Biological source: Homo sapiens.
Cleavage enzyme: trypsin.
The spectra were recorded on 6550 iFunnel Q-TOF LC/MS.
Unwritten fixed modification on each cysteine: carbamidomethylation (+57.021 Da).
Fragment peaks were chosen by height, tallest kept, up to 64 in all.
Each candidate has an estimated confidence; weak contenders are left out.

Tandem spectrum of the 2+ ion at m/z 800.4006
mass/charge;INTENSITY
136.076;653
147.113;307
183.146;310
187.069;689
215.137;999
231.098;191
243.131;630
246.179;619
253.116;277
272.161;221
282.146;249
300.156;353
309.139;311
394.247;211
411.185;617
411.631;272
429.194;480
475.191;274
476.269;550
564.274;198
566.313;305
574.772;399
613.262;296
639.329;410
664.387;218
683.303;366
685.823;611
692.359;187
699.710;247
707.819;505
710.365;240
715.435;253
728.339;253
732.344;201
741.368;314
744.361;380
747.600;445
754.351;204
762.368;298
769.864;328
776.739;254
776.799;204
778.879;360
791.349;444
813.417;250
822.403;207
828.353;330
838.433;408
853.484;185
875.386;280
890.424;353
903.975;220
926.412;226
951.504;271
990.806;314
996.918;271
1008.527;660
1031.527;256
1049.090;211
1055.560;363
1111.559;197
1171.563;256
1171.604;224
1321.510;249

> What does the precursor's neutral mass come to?
The calculation (m/z − 1.00728) × 2 returns 1598.787 Da.

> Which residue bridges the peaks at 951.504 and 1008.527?
The gap is 57.023, which matches glycine (G), residue mass 57.021.

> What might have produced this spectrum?
ELGEYGLQAYTEVK (99%)

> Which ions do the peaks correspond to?
136.076 [imm Y], 147.113 [y(1)], 187.069 [internal GE], 215.137 [a(2)], 231.098 [internal TE], 243.131 [b(2)], 246.179 [y(2)], 272.161 [a(3)], 282.146 [b(3)-H2O], 300.156 [b(3)], 411.185 [b(4)-H2O], 429.194 [b(4)], 476.269 [y(4)], 639.329 [y(5)], 692.359 [y(6)-H2O], 710.365 [y(6)], 744.361 [b(7)-H2O], 762.368 [b(7)], 838.433 [y(7)], 890.424 [b(8)], 951.504 [y(8)], 1008.527 [y(9)], 1171.604 [y(10)]